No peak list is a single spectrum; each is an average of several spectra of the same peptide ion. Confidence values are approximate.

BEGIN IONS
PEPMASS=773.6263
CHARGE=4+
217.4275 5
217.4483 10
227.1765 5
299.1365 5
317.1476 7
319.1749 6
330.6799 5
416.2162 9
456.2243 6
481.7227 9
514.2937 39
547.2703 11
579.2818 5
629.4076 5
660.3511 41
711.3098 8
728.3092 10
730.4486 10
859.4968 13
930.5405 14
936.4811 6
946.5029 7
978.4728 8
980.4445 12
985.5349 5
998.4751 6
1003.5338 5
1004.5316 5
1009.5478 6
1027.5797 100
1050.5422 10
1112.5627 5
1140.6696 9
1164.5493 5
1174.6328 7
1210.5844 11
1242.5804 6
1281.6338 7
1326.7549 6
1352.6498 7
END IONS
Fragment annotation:
319.1749 → y3 +SGR
660.3511 → y6 +PMI
330.6799 → y6++
1050.5422 → y10
1210.5844 → y11 +C[Carbamidomethyl]
1281.6338 → y12 +A
1352.6498 → y13 +A
711.3098 → b8
456.2243 → b10++ +VT
998.4751 → b11 +S
1242.5804 → b13 +LM
980.4445 → b11-H2O
547.2703 → b12-H2O++
Peptide call: HSTGGVGDVTSLMLGPMVAAC[Carbamidomethyl]GGYIPMISGR - 0.90
Chemical formula: C131H215N37O41S4 | Calculated mass: 3090.4759 Da | Share of listed intensity explained: 30% | Bond coverage: 10 of 30 | From protein: Thymidine phosphorylase (deoA, P07650) | Location: 85-115 | Taxon: Escherichia coli

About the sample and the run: The sample comes from Escherichia coli. Which fragmentation method? HCD.